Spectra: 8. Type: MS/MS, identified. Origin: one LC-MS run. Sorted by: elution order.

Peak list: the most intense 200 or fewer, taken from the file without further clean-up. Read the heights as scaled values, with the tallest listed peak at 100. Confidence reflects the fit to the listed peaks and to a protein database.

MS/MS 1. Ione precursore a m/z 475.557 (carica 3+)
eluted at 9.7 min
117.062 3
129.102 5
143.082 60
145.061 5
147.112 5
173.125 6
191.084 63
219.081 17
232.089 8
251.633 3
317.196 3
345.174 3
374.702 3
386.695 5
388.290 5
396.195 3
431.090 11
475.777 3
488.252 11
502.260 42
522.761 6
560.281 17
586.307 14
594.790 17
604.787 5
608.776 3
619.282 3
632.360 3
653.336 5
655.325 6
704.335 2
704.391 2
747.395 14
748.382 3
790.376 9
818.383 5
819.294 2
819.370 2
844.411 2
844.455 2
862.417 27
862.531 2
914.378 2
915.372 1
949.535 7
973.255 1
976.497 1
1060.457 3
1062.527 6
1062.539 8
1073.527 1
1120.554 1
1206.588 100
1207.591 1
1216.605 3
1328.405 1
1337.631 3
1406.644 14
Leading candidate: SMSGSIDDDEIKK
Assignment confidence: firm
Calculated monoisotopic mass: 1423.6501 Da
Peak identities: 1206.588 = y11; 191.084 = a2; 862.417 = y7; 560.281 = y10++; 594.790 = y11-H2O++; 219.081 = b2; 747.395 = y6; 488.252 = y8++; 1062.527 = y9; 522.761 = y9-H2O++; 129.102 = y1-H2O; 145.061 = internal SG; 147.112 = y1; 388.290 = y3; 632.360 = y5; 1337.631 = y12; 844.411 = y7-H2O; 1207.591 = y11 isotope

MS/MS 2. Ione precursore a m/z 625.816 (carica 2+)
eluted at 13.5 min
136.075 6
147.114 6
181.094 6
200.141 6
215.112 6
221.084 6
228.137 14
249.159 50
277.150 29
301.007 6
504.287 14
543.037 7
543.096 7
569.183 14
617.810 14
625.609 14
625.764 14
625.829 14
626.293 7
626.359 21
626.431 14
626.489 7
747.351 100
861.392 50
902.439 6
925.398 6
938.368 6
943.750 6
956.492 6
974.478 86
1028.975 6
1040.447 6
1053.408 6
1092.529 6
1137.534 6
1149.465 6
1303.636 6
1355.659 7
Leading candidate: IYLNPSSAEEK
Assignment confidence: firm
Calculated monoisotopic mass: 1249.6190 Da
Peak identities: 747.351 = y7; 974.478 = y9; 861.392 = y8; 249.159 = a2; 277.150 = b2; 504.287 = b4; 136.075 = imm. Y; 147.114 = y1; 1137.534 = y10

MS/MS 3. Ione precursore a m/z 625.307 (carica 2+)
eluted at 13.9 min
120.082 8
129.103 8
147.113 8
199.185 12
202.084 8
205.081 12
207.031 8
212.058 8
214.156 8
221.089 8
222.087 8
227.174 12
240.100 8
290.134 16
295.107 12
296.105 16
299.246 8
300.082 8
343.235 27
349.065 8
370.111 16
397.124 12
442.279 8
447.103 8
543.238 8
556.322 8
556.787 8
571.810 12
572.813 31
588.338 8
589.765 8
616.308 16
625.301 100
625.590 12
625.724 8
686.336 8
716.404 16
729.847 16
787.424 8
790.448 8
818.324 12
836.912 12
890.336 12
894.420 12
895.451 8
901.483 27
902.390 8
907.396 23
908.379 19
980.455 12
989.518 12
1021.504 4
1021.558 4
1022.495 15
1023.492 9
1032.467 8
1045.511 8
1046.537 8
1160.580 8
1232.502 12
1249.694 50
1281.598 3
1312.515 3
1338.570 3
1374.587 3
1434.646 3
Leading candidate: KLTPFEGQSGDA
Assignment confidence: good
Calculated monoisotopic mass: 1248.5986 Da
Peak identities: 343.235 = b3; 901.483 = b8; 907.396 = y9; 616.308 = precursor-H2O++; 716.404 = b6; 205.081 = y2; 890.336 = y9-NH3; 120.082 = imm. F; 1045.511 = b10; 1160.580 = b11

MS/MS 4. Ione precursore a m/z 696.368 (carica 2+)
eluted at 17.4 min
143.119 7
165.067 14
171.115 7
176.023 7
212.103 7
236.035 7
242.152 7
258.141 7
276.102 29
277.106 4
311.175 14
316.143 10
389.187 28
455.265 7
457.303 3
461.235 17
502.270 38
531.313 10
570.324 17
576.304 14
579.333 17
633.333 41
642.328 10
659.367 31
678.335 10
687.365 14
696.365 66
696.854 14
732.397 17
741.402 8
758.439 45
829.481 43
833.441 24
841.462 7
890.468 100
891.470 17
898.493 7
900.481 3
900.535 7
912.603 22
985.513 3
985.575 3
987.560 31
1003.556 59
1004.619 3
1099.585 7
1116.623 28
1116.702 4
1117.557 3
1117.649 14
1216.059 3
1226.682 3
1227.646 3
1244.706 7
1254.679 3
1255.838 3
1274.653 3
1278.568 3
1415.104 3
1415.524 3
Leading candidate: M[Oxidation]QLLGTVGSVNTR
Assignment confidence: firm
Calculated monoisotopic mass: 1390.7238 Da
Peak identities: 890.468 = y9; 696.365 = precursor++; 1003.556 = y10; 633.333 = y6; 502.270 = b4; 276.102 = b2; 1116.623 = y11; 389.187 = b3; 833.441 = y8; 732.397 = y7; 891.470 = y9 isotope; 576.304 = y5; 687.365 = precursor-H2O++; 642.328 = b6-H2O; 741.402 = b7-H2O; 212.103 = b2-CH4SO; 1244.706 = y12; 277.106 = b2 isotope; 1226.682 = y12-H2O; 1227.646 = y12-NH3; 985.513 = b10-NH3

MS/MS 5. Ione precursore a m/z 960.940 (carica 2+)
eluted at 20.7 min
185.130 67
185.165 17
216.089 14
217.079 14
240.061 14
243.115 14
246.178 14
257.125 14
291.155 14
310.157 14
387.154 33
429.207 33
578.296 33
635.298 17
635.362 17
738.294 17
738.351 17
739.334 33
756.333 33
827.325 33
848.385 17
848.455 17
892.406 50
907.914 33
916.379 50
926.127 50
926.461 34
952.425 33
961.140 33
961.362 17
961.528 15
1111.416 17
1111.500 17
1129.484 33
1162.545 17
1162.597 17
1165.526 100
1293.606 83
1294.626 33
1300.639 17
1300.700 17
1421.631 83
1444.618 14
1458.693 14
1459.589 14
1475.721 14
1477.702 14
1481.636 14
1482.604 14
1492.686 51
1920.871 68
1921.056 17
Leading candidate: ALEDAQQC[Carbamidomethyl]IEANSSWAK
Assignment confidence: firm
Calculated monoisotopic mass: 1919.8683 Da
Peak identities: 1165.526 = y10; 1421.631 = y12; 1293.606 = y11; 1920.871 = precursor; 185.130 = b2; 1492.686 = y13; 892.406 = y8; 916.379 = b8; 578.296 = y5; 739.334 = b7-NH3; 952.425 = precursor-NH3++; 738.351 = b7-H2O; 257.125 = internal QQ

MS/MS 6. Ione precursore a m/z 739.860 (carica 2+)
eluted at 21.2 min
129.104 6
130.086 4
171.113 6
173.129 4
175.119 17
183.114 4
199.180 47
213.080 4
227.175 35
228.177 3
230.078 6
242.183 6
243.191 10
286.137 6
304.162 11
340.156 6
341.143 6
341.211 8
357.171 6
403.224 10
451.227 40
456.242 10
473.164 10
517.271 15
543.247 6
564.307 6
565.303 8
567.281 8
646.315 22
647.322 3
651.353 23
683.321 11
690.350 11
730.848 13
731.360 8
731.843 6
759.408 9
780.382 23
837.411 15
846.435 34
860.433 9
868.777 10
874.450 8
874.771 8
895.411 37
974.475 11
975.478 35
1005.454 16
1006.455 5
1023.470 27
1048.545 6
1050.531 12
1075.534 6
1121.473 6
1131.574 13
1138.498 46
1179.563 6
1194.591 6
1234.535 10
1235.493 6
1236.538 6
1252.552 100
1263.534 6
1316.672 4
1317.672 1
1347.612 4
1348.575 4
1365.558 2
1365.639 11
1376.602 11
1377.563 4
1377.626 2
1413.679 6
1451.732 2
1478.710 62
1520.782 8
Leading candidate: ILNDQDESLFER
Assignment confidence: firm
Calculated monoisotopic mass: 1477.7049 Da
Peak identities: 1252.552 = y10; 1478.710 = precursor; 199.180 = a2; 1138.498 = y9; 451.227 = y3; 895.411 = y7; 227.175 = b2; 1023.470 = y8; 651.353 = y5; 780.382 = y6; 175.119 = y1; 1005.454 = y8-H2O; 730.848 = precursor-H2O++; 1365.639 = y11; 304.162 = y2; 683.321 = y11++; 473.164 = internal NDQD; 456.242 = b4; 1234.535 = y10-H2O; 341.211 = b3; 567.281 = b5-NH3; 731.360 = precursor-NH3++; 230.078 = internal ND; 564.307 = y4; 1121.473 = y9-NH3; 1235.493 = y10-NH3; 1006.455 = y8-H2O isotope; 1347.612 = y11-H2O; 1348.575 = y11-NH3; 228.177 = b2 isotope

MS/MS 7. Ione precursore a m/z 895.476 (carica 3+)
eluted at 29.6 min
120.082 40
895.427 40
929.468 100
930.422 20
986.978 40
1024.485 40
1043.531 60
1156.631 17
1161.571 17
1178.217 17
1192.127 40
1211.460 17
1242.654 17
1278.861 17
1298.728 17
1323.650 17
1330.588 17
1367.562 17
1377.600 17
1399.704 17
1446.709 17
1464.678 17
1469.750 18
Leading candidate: LSTALLLDPQASTYTTSLNKDYLR
Assignment confidence: good
Calculated monoisotopic mass: 2683.4069 Da
Peak identities: 929.468 = y16++; 1043.531 = y18++; 986.978 = y17++; 1192.127 = y21++; 1156.631 = y20++; 1242.654 = y22++

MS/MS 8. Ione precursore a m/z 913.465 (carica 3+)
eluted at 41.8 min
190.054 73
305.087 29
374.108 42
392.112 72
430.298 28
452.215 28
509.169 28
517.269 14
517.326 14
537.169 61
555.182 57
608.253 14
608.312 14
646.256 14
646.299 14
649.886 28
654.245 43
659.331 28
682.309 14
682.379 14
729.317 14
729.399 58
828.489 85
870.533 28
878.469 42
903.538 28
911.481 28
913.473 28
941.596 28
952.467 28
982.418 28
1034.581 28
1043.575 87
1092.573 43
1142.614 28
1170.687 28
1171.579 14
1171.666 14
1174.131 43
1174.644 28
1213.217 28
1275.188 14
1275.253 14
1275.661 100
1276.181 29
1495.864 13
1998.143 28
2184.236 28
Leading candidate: [Acetyl]-M[Oxidation]DSYVSQLEDTLKQTLVPDSVAIK
Assignment confidence: good
Calculated monoisotopic mass: 2737.3732 Da
Peak identities: 828.489 = y8; 190.054 = b1; 392.112 = b3; 537.169 = b4-H2O; 555.182 = b4; 654.245 = b5; 1174.131 = y21++; 374.108 = b3-H2O; 305.087 = b2; 430.298 = y4; 649.886 = y12++; 913.473 = precursor+++; 982.418 = b8; 1034.581 = y19-NH3++; 1170.687 = y11; 1998.143 = y18; 2184.236 = y20; 517.326 = y5; 1275.188 = y23++; 1495.864 = y14-NH3

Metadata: Schwanniomyces etchellsii was grown in freshwater-based (YPD) or seawater-based (SW-YPD) medium and sampled at different growth stages. Proteomes were compared to find molecular features behind its halotolerance. Sample details: organism: Schwanniomyces etchellsii; strain: CECT 11406; material: yeast cells. Proteolytic enzyme: trypsin. The instrument used was TripleTOF 6600+.